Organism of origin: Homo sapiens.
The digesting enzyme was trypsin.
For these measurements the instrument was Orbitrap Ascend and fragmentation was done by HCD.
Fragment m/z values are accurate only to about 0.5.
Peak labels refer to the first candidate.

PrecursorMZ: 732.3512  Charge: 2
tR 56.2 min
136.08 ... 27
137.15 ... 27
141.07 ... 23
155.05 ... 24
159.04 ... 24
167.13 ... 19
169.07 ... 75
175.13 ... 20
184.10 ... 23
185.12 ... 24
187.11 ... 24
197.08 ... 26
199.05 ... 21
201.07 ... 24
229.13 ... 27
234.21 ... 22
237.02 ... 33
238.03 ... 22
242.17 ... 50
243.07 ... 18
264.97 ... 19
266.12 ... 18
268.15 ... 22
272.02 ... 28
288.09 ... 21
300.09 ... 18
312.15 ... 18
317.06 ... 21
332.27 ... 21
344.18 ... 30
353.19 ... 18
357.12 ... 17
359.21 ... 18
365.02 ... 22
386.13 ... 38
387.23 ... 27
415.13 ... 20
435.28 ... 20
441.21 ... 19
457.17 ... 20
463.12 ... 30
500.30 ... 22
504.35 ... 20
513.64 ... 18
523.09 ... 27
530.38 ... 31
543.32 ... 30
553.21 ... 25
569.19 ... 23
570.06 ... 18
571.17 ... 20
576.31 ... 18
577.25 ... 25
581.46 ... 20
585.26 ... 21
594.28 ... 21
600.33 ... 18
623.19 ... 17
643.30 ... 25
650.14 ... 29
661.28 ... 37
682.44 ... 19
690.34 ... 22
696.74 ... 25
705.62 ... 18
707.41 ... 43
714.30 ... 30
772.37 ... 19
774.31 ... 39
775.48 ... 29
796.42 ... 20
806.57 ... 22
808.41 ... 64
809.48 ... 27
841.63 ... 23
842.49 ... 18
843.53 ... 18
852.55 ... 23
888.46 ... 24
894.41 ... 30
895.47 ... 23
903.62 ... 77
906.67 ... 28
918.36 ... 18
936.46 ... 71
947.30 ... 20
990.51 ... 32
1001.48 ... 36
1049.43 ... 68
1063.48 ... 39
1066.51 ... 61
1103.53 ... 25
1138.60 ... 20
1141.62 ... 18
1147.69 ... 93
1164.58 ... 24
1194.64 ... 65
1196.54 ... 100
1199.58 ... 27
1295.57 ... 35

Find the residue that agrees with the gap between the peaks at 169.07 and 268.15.
The gap is 99.08, which matches valine (V), residue mass 99.07.

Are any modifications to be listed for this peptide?
Yes, specifically carbamidomethylation on C8 and a heavy SILAC label on R13.

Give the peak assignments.
1196.54  y10
169.07  b2
936.46  y8
1049.43  y9
808.41  y7
242.17  y2
386.13  y4
661.28  y6
1295.57  y11
809.48  y7 13C
643.30  y6-H2O
185.12  y1
141.07  a2
268.15  b3
500.30  a5
415.13  b4
167.13  y1-H2O
918.36  y8-H2O

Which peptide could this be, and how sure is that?
APVFLQFC(cam)DSGGR(+10)
Match probability: 99%

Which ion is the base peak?
m/z 1196.54 is y10: the last 10 residues (FLQFCDSGGR), charge 1+.